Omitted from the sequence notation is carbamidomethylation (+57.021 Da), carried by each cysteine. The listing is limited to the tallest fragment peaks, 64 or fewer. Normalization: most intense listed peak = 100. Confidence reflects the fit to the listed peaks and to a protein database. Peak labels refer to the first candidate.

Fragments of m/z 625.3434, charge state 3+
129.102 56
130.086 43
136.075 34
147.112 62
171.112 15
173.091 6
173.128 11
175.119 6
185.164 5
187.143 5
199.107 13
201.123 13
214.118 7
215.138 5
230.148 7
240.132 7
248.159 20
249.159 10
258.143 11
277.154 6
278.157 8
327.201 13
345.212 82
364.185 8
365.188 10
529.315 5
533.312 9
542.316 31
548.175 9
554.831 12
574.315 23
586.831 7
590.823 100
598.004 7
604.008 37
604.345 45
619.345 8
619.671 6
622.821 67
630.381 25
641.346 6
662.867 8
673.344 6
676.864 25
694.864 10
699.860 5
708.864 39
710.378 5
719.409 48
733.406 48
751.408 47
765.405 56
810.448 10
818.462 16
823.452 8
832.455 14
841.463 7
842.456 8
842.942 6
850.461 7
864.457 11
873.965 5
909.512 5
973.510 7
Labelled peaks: y3 at 345.212, b11++ at 622.821, y1 at 147.112, y1-H2O at 129.102, b14++ at 765.405, prec-CH4SO+++ iso1 at 604.345, y1-NH3 at 130.086, b13++ at 708.864, prec-CH4SO+++ at 604.008, y6 at 630.381, y2 at 248.159, y3-H2O at 327.201, b16++ at 864.457, b9 at 973.510, y2-H2O at 230.148, b3 at 214.118, b12++ at 673.344, prec-NH3+++ at 619.671, b9-CH4SO at 909.512, b13-H2O++ at 699.860
Candidates, best first:
1) GGVM(+15.99)TRLIERN(+0.98)TAIPTK (almost certain, 99%)
Modified residues: oxidation on M4 and deamidation on N11; Formula: C79H140N24O26S; Error: -0.4 ppm; Backbone bonds with an ion: 8 of 16; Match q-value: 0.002; Order not fixed by the main ion series: G1-V3, M4-E9, R10-N11

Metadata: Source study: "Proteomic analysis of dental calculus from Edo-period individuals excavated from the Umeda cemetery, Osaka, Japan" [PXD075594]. Recorded for this sample: organism: Homo sapiens; material: dental calculus (archaeological). Proteins were proteolysed with trypsin. MS instrument: Q Exactive Plus | fragmentation: HCD.